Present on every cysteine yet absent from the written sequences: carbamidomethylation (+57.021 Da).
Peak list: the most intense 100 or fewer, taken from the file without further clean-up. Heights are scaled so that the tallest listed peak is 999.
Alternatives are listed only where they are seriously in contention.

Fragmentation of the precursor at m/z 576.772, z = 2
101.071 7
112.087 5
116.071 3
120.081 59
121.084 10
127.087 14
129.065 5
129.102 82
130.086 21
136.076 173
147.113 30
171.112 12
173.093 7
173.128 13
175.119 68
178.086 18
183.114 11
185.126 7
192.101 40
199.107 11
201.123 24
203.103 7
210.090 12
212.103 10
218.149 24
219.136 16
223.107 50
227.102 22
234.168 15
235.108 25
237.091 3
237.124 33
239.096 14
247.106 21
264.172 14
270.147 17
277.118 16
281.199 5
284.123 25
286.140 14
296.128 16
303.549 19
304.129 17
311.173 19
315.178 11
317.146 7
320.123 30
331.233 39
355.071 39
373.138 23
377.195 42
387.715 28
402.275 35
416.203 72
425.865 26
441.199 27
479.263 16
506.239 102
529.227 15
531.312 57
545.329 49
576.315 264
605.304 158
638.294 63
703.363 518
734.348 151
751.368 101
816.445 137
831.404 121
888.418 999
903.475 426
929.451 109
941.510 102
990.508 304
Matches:
1. YTGPEVEAMR (prob. 0.99)
Chemical formula: C49H77N13O17S | Backbone bonds with an ion: 7 of 9 | Neutral mass: 1151.529 Da | Stretches of unproven order: Y1-T2, A8-M9
Annotated peaks:
112.087  imm. R-17
136.076  imm. Y
175.119  y1
199.107  PE-28 internal
227.102  PE internal
237.124  a2
247.106  b2-18
284.123  GPE internal
304.129  b3-18
377.195  y3
416.203  y7^2+
506.239  y4
605.304  y5
734.348  y6
831.404  y7
888.418  y8
Likely interfering peptide: YSSLGDEALAK, charge 2, m/z 577.29; its peaks: y1 147.113, y2 218.149, y3 331.233, y5 531.312, y7 703.363, y8 816.445, y9 903.475, y10 990.508

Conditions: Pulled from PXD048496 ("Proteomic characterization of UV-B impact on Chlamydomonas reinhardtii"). In terms of species, the sample is from Chlamydomonas reinhardtii. Sample conditions: material: cells, membrane-enriched pellet; treatment: control (UV-B blocked); time: 16 h; medium: High Salt Medium. Protease for the digest: trypsin. Analysis was carried out on Q Exactive HF.